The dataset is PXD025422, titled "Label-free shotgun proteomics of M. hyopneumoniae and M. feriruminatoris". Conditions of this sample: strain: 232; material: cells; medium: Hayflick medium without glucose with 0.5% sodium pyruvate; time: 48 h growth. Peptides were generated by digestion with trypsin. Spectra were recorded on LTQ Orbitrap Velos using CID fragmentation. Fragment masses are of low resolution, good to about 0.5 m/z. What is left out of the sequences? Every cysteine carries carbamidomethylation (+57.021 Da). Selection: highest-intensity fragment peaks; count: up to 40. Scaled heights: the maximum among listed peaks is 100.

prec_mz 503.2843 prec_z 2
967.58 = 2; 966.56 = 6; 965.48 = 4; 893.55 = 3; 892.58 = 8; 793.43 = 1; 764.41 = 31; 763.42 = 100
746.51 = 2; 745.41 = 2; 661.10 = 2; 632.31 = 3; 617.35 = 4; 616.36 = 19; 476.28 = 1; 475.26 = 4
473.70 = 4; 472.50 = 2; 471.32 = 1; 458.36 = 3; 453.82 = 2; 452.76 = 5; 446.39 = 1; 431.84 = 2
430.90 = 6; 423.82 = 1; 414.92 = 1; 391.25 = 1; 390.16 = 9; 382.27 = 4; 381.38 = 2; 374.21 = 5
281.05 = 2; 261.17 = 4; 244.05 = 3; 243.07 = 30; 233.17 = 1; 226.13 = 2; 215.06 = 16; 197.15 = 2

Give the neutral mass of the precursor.
The value is 1004.554 Da, the product of (m/z − 1.00728) and 2.

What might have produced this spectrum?
IEFIEINK (near certain, 99%)

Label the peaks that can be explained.
763.42 -> y6, 764.41 -> y6 M+1, 243.07 -> b2, 616.36 -> y5, 215.06 -> a2, 390.16 -> b3, 892.58 -> y7, 374.21 -> y3, 382.27 -> y6 2+, 475.26 -> a4, 617.35 -> y5 M+1, 261.17 -> y2, 893.55 -> y7 M+1, 632.31 -> b5, 391.25 -> b3 M+1

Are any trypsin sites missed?
No missed cleavages.